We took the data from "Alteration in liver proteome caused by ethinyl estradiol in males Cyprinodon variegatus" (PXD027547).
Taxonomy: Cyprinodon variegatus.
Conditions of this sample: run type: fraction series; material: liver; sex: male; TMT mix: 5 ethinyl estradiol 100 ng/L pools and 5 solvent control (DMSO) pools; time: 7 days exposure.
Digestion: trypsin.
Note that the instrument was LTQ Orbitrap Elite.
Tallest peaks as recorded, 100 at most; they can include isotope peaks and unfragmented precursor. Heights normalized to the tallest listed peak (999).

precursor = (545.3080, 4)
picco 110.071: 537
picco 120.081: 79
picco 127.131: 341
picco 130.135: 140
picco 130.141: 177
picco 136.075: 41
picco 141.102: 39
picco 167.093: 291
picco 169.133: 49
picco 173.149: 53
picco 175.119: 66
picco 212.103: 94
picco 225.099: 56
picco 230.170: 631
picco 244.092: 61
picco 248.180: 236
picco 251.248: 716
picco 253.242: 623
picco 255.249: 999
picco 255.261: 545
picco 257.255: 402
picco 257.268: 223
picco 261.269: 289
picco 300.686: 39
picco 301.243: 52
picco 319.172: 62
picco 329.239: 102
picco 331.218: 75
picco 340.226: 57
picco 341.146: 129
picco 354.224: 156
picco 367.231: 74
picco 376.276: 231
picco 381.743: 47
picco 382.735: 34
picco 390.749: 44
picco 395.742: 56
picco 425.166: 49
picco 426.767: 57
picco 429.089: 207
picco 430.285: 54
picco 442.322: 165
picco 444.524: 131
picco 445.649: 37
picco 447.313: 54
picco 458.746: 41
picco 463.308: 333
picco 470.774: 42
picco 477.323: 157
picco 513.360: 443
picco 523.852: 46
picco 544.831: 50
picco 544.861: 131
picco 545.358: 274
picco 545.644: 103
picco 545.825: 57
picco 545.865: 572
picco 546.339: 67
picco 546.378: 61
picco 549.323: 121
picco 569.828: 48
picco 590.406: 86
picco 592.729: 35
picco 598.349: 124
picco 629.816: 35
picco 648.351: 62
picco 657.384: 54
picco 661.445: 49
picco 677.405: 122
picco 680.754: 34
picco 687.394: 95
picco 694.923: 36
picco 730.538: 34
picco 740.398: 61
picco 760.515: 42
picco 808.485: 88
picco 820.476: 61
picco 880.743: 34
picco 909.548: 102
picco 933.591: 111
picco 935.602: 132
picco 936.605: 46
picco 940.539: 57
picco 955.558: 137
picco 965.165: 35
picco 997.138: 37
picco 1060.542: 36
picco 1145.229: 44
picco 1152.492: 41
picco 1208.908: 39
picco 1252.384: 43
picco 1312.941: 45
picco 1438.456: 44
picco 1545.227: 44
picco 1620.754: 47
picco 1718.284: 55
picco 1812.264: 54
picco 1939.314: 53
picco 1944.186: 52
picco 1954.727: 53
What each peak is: Imm-H = 110.071 | Imm-F = 120.081 | reporter = 127.131 | reporter = 130.135 | reporter = 130.141 | whole tag = 230.170 | y(3)(2+) = 300.686 | a(1) = 301.243 | b(1) = 329.239 | PNE internal = 341.146 | b(4)(2+) = 354.224 | y(1) = 376.276 | b(5)-18(2+) = 395.742 | b(2) = 442.322 | y(2) = 463.308 | b(3) = 513.360 | b(9)(2+) = 648.351 | y(4) = 687.394 | b(5) = 808.485 | b(6) = 955.558
Interpretation: [+229.1629]-VLAH[+57.0215]TFPNEPVSHSK[+229.1629] (0.90)
Chemical formula: C93[13C]8H158N24[15N]2O27
Precursor error: +1.4 ppm
Bonds covered: 11 of 14
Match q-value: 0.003
From protein: ATP synthase complex subunit 8 (ATP8, A0A0N9M2M4)